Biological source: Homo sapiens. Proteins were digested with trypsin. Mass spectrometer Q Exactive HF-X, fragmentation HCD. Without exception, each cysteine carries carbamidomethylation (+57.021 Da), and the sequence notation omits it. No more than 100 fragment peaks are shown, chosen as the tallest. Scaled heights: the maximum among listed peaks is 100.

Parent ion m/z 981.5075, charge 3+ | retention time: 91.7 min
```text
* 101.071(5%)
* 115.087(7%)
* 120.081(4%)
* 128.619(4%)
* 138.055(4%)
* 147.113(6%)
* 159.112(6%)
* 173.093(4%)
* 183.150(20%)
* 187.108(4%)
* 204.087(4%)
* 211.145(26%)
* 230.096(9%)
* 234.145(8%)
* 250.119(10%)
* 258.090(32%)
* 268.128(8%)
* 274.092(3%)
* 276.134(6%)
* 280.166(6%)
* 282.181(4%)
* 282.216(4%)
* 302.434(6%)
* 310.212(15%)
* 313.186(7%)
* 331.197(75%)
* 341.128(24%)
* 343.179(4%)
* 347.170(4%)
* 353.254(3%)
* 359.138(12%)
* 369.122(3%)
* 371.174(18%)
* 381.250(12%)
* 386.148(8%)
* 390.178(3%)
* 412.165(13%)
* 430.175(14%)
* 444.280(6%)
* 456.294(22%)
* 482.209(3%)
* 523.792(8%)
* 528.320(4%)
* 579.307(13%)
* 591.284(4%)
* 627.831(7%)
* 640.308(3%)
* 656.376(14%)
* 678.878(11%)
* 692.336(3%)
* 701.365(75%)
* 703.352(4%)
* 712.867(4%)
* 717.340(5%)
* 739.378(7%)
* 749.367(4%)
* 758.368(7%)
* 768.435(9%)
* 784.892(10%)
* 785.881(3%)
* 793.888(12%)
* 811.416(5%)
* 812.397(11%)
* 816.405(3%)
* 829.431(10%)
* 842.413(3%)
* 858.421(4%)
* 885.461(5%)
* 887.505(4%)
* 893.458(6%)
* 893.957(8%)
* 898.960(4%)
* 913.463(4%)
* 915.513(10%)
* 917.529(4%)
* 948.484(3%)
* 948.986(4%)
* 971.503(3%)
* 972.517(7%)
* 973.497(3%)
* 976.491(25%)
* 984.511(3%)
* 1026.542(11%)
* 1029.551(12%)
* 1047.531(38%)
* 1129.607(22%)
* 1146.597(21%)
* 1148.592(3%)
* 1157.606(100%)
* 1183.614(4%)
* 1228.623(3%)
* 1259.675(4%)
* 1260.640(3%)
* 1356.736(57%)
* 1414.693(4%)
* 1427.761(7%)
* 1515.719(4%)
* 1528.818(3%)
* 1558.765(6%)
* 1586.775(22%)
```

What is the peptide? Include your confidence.
SVLRPSQFGGQPCTAPLVAFQPCIPSK 99%

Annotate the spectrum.
101.071 immonium Q, 120.081 immonium F, 147.113 y1, 159.112 a2, 173.093 internal-TA, 183.150 internal-PL-28, 187.108 b2, 211.145 internal-PL, 230.096 internal-PC-28, 234.145 y2, 258.090 internal-PC, 276.134 internal-QF, 282.181 b3-18, 310.212 internal-PLV, 313.186 y3-18, 331.197 y3, 341.128 internal-PCT-18, 347.170 internal-AFQ, 359.138 internal-PCT, 371.174 internal-PCI, 381.250 internal-APLV, 386.148 internal-QPC, 390.178 internal-QFGG, 430.175 internal-PCTA, 444.280 y4, 456.294 b4, 528.320 internal-PLVAF, 579.307 b11(2+), 627.831 b12(2+), 640.308 internal-PCTAPL, 656.376 internal-PLVAFQ, 678.878 y12(2+), 701.365 y6, 749.367 b14-18(2+), 758.368 b14(2+), 768.435 b7, 784.892 b15-18(2+), 793.888 b15(2+), 811.416 y7-18, 812.397 y7-17, 829.431 y7, 842.413 b16(2+), 887.505 a8, 893.458 y16(2+), 893.957 y16(2+) 13C, 898.960 b17(2+), 915.513 b8, 948.484 b18(2+), 948.986 y17-17(2+), 972.517 b9, 976.491 y8, 1029.551 b10, 1047.531 y9, 1129.607 a11, 1146.597 y10, 1157.606 b11, 1259.675 y11, 1356.736 y12, 1414.693 b13, 1427.761 y13, 1515.719 b14, 1528.818 y14, 1586.775 b15

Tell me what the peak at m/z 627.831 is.
Peak m/z 627.831 -> b12(2+): the first 12 residues (SVLRPSQFGGQP), charge 2+.